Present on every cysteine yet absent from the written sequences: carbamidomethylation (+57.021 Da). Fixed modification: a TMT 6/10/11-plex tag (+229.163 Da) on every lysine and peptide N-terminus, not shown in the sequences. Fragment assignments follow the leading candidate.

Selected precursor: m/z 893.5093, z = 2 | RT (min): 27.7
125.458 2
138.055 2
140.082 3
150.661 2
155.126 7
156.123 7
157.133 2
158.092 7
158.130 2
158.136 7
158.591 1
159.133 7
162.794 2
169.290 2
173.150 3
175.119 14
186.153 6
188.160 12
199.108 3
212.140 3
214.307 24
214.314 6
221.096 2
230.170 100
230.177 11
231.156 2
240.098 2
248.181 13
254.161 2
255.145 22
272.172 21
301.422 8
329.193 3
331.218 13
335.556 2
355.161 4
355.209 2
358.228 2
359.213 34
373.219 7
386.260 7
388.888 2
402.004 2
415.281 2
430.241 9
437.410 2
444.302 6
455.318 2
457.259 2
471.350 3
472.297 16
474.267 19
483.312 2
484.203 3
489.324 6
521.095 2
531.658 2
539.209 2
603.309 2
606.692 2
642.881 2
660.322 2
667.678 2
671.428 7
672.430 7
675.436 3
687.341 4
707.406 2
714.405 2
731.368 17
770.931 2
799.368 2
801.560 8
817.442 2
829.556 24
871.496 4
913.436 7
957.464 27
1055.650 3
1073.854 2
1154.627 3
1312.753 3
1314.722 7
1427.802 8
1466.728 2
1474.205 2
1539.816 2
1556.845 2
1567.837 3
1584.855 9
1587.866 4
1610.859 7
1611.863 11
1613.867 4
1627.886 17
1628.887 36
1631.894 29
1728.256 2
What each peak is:
ion	m/z
intact tag	230.170
b1	359.213
y8	957.464
b3	829.556
y2-NH3	255.145
y2	272.172
y4	474.267
y6	731.368
b2	472.297
y1	175.119
a1	331.218
y10	1427.802
a3	801.560
y3	373.219
y1-NH3	158.092
y9	1314.722
a2	444.302
PEQ internal	355.161
b5	1055.650
PEQE internal	484.203
b7	1312.753
y5	603.309
y3-H2O	355.209
y10 2+	714.405
y2-H2O	254.161
b8 2+	707.406
Leading candidate: ELKPEQETTPR
Assignment confidence: 99%
Molecular formula: C72[13C]8H134N18[15N]2O25; Calculated mass: 1785.0038 Da; Cleavages seen: 9 of 10; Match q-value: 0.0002; From protein: Band 4.1-like protein 1 (Epb41l1, Q9Z2H5); Protein's organism: Mus musculus; Order taken from the database: P4-E5

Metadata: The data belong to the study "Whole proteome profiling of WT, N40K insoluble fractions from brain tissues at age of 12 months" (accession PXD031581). Biological source: Mus musculus. The digestion used trypsin. Instrument used: Q Exactive HF. Fragmentation used: HCD.